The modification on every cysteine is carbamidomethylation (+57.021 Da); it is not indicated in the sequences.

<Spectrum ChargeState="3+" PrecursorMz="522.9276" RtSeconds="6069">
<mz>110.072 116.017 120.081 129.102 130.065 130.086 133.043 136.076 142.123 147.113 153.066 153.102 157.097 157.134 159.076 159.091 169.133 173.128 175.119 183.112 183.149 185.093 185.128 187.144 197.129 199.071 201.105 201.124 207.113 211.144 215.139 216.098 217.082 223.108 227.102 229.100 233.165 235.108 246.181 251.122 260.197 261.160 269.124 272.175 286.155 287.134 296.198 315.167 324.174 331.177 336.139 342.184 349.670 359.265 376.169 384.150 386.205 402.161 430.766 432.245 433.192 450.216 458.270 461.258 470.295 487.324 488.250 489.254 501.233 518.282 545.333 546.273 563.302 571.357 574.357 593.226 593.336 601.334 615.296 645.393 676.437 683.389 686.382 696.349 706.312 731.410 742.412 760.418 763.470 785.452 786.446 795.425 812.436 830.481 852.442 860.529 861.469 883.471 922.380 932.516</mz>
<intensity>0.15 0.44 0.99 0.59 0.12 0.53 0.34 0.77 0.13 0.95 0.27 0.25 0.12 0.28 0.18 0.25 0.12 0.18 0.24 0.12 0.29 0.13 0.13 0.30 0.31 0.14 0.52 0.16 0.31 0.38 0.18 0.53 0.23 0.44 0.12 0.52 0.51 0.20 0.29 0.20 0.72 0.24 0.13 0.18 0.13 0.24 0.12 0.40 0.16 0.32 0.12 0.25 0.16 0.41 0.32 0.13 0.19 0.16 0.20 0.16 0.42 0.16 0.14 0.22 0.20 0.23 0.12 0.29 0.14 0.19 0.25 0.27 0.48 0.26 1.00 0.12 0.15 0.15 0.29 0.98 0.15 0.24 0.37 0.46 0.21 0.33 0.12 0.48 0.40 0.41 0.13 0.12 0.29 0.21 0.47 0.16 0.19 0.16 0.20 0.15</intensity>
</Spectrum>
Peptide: LPMFGCTDASQVLK
Estimated confidence: 99%
Next best: none
Mass error: +1.8 ppm
Intensity explained: 42%
Bonds covered: 12 of 13
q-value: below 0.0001
Residues whose order the peaks leave open: L1-P2
Marked peaks: imm. F = 120.081; y1-H2O = 129.102; y1-NH3 = 130.086; imm. C(cam) = 133.043; y1 = 147.113; a2 = 183.149; b2 = 211.144; y2 = 260.197; ASQ-H2O internal = 269.124; ASQ internal = 287.134; SQV internal = 315.167; b3-H2O = 324.174; MFG internal = 336.139; b3 = 342.184; y3 = 359.265; PMF internal = 376.169; ASQV internal = 386.205; DASQ internal = 402.161; PMFG internal = 433.192; a4 = 461.258; y4-NH3 = 470.295; y4 = 487.324; b4 = 489.254; a5 = 518.282; b5 = 546.273; y5 = 574.357; y6 = 645.393; b6 = 706.312; y7-H2O = 742.412; y7 = 760.418; y8 = 861.469; b8 = 922.380

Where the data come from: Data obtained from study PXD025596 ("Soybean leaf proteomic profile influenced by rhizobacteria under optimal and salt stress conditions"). Taxonomy: Glycine max. Experimental condition: material: leaf; setting: growth chamber, vermiculite; time: 28 days after planting. Digestion protease: trypsin. Measured on Q Exactive HF.